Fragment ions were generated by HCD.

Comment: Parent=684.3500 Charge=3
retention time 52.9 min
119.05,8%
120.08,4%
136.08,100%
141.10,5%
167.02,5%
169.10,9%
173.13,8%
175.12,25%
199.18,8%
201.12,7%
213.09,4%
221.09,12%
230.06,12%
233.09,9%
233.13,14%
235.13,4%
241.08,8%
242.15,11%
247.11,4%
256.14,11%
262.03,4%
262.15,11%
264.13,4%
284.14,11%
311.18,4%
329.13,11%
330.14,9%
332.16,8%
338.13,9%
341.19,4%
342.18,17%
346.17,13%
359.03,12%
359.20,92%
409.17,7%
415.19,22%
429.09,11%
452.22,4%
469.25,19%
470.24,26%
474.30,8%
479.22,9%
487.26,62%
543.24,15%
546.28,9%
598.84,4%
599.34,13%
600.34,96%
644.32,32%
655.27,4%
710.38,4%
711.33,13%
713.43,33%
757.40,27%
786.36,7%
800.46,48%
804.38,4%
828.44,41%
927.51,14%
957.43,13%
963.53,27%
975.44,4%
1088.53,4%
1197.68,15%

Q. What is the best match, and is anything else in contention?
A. PTSQEPAYTLYSLIQPSR
Estimated confidence: 99%

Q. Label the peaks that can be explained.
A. 175.12 (y1), 262.15 (y2), 359.20 (y3), 487.26 (y4), 600.34 (y5), 713.43 (y6), 800.46 (y7), 963.53 (y8), 543.24 (b5), 711.33 (b7), 975.44 (b9), 1088.53 (b10), 341.19 (y3-H2O), 342.18 (y3-NH3), 469.25 (y4-H2O), 470.24 (y4-NH3), 235.13 (y4-H2O++), 957.43 (b9-H2O), 141.10 (internal PA-CO), 169.10 (internal PA), 173.13 (internal SL-CO), 201.12 (internal SL), 242.15 (internal IQ), 332.16 (internal PAY), 136.08 (imm Y)

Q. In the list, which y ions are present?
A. y1, y2, y3, y4, y5, y6, y7 and y8.

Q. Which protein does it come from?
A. Natural killer cell receptor 2B4 (CD244, Q9BZW8), residues 307 to 324.

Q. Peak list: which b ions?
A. b5, b7, b9 and b10.